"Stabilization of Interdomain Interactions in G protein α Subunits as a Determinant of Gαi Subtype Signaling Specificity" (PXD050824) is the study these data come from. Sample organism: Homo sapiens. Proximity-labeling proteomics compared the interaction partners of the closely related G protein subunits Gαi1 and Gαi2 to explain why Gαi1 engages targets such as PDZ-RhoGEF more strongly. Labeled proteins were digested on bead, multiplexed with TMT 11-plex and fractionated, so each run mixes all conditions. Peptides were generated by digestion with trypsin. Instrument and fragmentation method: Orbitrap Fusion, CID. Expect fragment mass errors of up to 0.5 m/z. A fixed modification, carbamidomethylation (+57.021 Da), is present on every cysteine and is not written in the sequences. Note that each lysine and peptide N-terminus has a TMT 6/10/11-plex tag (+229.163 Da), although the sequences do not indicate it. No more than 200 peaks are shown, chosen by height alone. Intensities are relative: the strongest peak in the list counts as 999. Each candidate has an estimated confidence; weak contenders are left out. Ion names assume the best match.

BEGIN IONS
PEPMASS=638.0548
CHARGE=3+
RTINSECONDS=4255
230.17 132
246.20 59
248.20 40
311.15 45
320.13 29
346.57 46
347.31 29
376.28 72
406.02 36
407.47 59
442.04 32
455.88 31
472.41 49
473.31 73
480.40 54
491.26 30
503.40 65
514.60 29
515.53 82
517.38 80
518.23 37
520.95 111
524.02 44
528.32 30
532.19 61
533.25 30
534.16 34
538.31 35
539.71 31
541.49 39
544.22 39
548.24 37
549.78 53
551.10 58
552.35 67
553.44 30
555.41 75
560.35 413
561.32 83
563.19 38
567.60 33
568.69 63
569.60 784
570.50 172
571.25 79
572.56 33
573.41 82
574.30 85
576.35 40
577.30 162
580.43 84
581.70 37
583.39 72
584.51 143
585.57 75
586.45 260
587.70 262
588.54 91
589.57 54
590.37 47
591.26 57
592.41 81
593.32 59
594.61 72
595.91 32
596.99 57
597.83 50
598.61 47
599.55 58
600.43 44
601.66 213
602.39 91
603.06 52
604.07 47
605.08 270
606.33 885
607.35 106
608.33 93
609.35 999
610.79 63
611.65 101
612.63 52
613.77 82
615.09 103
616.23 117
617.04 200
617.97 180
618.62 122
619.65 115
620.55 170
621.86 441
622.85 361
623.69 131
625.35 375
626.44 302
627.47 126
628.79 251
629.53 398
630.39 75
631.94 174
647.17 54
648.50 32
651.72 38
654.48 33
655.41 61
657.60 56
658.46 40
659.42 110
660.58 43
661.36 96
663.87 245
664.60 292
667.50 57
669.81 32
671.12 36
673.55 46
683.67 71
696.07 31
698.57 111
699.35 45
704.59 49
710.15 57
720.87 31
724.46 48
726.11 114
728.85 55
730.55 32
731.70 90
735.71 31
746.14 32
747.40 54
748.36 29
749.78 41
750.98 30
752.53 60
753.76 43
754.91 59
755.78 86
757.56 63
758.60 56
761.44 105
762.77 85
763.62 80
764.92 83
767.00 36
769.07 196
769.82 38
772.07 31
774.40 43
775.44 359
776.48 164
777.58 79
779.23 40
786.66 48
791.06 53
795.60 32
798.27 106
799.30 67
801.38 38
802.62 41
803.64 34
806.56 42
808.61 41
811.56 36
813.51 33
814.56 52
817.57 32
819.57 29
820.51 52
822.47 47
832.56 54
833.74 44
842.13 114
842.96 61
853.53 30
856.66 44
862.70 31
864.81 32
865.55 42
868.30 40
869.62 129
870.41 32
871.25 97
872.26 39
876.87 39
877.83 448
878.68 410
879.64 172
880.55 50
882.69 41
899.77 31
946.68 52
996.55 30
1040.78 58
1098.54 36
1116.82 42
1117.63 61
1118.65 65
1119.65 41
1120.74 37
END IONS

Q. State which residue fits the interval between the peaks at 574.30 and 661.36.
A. Subtraction gives 87.06, which matches the residue mass of serine (S) (87.03).

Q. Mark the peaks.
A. 376.28 [y1] | 517.38 [b3] | 518.23 [b3 M+1] | 520.95 [y5++] | 569.60 [y6++] | 574.30 [b4] | 586.45 [y3] | 661.36 [b5] | 663.87 [b9++] | 698.57 [y9++] | 769.07 [b11++] | 775.44 [b6] | 776.48 [b6 M+1] | 1040.78 [y5]

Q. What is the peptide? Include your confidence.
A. SAEGSNPPKPLK
Confidence: near certain

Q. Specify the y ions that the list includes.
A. y1, y3, y5, y6 and y9.

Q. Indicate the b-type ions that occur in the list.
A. b3, b4, b5, b6, b9 and b11.

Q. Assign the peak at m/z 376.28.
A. Ion: y1. m/z: 376.28. Corresponds to the last residue (K), charge 1+.